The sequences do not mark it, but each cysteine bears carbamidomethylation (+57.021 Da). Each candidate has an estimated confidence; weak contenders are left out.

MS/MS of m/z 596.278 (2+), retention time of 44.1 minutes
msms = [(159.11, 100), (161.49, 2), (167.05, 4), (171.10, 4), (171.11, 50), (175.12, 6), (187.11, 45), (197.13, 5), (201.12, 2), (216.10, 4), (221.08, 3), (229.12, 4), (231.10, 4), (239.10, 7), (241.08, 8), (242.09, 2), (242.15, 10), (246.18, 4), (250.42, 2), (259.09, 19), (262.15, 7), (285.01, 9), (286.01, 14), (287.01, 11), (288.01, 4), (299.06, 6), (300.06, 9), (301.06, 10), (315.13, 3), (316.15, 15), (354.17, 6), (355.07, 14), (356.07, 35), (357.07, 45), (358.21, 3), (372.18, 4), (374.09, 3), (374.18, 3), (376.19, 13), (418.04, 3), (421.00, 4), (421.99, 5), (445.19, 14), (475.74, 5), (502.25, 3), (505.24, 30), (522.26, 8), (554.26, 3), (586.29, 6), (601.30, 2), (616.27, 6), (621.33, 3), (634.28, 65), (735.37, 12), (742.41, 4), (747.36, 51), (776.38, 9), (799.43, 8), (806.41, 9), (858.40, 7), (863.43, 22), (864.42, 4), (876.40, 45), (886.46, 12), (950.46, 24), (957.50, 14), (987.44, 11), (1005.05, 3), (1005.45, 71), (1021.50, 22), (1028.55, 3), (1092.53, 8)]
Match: SVEEIEENSR (prob. 99%)
Modifications: none
Matched intensity: 54%
Protein: Ribonucleoside-diphosphate reductase subunit alpha (nrdA, O66503)
Residues: 641-650
Species: Aquifex aeolicus
Measured neutral mass: 1190.541 Da
Peak labels: {"y1": 175.12, "y2": 262.15, "y3": 376.19, "y4": 505.24, "y5": 634.28, "y6": 747.36, "y6++": 374.18, "y7": 876.40, "y8": 1005.45, "b2": 187.11, "b3": 316.15, "b4": 445.19, "y5-H2O": 616.27, "y7-H2O": 858.40, "y8-H2O": 987.44, "a2": 159.11, "internal-VE-CO": 201.12, "internal-VE": 229.12, "internal-EE-CO": 231.10, "internal-EE-H2O": 241.08, "internal-EE": 259.09, "internal-EEI-H2O": 354.17, "internal-EEI": 372.18}
Another precursor seems to contribute: VAASGANVM[+15.9949]EVK (2+, m/z 596.30): b2 171.11, b3 242.15, y2 246.18, y4 522.26, y5 621.33, y6 735.37, y7 806.41, y8 863.43, y9 950.46, y10 1021.50, y11 1092.53

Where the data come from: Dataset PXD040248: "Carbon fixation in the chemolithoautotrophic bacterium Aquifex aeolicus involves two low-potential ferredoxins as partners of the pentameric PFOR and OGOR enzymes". The specimen is from Aquifex aeolicus. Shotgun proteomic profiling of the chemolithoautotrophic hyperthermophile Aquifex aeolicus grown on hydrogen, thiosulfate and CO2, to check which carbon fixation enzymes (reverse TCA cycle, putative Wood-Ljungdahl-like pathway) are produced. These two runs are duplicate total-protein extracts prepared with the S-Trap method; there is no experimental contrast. Recorded for this sample: strain: VF5; material: cells; medium: SME mineral medium with thiosulfate under H2/CO2; time: late exponential phase; extract: total protein extract (5% SDS), S-Trap digestion. The proteins underwent trypsin digestion. Instrument = Q Exactive; fragmentation = HCD.